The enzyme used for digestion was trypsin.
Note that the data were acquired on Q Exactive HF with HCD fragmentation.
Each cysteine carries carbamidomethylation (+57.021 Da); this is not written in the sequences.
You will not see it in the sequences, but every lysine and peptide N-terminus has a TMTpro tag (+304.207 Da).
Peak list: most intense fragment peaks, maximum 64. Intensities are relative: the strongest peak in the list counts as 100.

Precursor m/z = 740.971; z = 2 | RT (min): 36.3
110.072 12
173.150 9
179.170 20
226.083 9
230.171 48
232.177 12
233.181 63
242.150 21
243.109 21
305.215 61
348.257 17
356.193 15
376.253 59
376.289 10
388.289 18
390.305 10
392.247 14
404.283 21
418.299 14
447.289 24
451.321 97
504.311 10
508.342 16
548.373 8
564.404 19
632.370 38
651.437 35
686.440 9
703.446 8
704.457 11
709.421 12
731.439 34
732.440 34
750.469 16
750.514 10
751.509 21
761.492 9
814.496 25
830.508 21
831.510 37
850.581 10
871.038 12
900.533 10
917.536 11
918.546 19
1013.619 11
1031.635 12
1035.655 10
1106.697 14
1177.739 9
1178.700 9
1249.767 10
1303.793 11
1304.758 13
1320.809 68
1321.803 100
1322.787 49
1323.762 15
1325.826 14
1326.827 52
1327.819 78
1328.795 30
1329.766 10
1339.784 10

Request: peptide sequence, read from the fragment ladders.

The precursor has m/z 740.971 and charge 2+, which gives a neutral mass of 1479.927 Da.

y series (read from the C-terminus; start 19.018, water plus a proton):
y1 451.321: +432.303 = K(+304.21)
y2 564.404: +113.083 = L/I
y3 651.437: +87.033 = S
What remains between the final y ion and the whole peptide (MH+)? 829.50 = a gap that this step does not resolve

Reading from the N-terminal end, the b series starts at a proton (1.007):
b1 376.253: +375.246 = A with the terminal +304.21
b2 447.289: +71.036 = A
b3 504.311: +57.022 = G
b4 632.370: +128.059 = Q
b5 731.439: +99.069 = V
b6 830.508: +99.069 = V
b7 917.536: +87.028 = S
Taking water and the last b ion from MH+ leaves 545.39 = a gap that could be K(+304.21) + L/I

The peptide matched here is AAGQVVSLK; its mass is calculated as 1479.927 Da. The mass differences alone cannot distinguish L from I.

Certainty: near certain
Fragment ions: y1+ 451.321 | y2+ 564.404 | y3+ 651.437 | b1+ 376.253 | b2+ 447.289 | b3+ 504.311 | b4+ 632.370 | b5+ 731.439 | b6+ 830.508 | b7+ 917.536 | a1+ 348.257 | a5+ 703.446 | int. AGQV 356.193 | intact tag 305.215